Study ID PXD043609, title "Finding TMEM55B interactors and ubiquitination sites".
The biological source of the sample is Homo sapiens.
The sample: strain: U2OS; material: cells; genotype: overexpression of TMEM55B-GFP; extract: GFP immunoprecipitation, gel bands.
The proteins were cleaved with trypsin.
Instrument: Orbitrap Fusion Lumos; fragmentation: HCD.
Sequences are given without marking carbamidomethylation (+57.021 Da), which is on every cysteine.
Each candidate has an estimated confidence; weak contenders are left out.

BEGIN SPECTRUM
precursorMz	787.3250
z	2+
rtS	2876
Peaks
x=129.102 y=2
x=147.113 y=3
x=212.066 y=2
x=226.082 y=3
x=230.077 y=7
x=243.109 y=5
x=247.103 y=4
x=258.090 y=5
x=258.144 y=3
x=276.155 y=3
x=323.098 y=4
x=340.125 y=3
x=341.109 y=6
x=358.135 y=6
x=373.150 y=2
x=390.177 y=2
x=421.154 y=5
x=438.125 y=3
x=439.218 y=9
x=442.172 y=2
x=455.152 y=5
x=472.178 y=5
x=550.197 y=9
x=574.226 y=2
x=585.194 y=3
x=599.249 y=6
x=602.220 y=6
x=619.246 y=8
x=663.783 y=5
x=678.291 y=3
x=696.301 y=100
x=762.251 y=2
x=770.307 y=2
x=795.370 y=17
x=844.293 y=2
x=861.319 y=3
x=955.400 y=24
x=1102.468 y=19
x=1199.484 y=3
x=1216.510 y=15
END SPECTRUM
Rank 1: DNQNFCVPCYEK [0.99]
Molecular formula: C66H96N18O23S2; Taxon: Homo sapiens
Interpreted peaks: 147.113 (y1), 276.155 (y2), 439.218 (y3), 599.249 (y4), 696.301 (y5), 795.370 (y6), 955.400 (y7), 1102.468 (y8), 1216.510 (y9), 230.077 (b2), 358.135 (b3), 472.178 (b4), 619.246 (b5), 129.102 (y1-H2O), 258.144 (y2-H2O), 678.291 (y5-H2O), 1199.484 (y9-NH3), 663.783 (y10-H2O^2), 212.066 (b2-H2O), 340.125 (b3-H2O), 341.109 (b3-NH3), 455.152 (b4-NH3), 602.220 (b5-NH3), 762.251 (b6-NH3), 861.319 (b7-NH3), 243.109 (int(NQ)), 258.090 (int(PC)), 390.177 (int(QNF)), 421.154 (int(PCY)), 550.197 (int(PCYE))